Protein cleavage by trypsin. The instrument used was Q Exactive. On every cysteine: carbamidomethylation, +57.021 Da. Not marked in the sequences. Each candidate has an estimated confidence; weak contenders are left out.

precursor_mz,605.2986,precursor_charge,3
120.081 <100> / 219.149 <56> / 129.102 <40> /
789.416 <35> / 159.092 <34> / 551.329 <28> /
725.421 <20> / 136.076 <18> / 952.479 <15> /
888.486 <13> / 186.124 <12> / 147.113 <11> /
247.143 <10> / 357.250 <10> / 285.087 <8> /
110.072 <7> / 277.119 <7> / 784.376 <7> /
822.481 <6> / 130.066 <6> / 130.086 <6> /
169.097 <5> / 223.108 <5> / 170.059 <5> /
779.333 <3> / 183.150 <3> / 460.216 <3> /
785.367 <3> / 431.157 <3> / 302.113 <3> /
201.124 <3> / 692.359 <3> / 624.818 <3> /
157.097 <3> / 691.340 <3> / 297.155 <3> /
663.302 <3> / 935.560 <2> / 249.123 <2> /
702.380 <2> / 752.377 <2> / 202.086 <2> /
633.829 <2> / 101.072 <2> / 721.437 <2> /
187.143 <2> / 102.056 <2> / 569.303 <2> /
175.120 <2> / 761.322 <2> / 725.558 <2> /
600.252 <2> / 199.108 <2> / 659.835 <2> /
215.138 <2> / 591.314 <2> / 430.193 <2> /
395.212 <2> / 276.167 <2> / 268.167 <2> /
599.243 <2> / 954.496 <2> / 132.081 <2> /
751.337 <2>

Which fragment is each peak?
y_1 +K (147.113), y_3 +PL (357.250), y_5 +M[+15.9949]S (591.314), y_6 +T (692.359), y_7 +P (789.416), y_7++ (395.212), y_8 +Y (952.479), y_10++ +GK (569.303), y_11++ +E (633.829), y_12++ +D (691.340), y_13++ +W (784.376), b_2 +FV (247.143), y_1-H2O (129.102), y_1-NH3 (130.086), y_7-CH4SO (725.421), y_8-CH4SO (888.486), y_11-H2O++ (624.818), y_13-CH4SO++ (752.377), a_2 (219.149), internal-GK (186.124), internal-PT (199.108), internal-WD (302.113), internal-DEGK (430.193), internal-WDE (431.157), imm E (102.056), imm F (120.081), imm Y (136.076), imm W (159.092)

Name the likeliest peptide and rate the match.
FVWDEGKYPTM[+15.9949]SPLK, probability 0.99

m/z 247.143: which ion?
The peak at m/z 247.143 is assigned to b_2, which represents the first 2 residues (FV), charge 1+.

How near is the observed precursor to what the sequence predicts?
The calculated m/z is 605.2992, so the error is -0.9 ppm.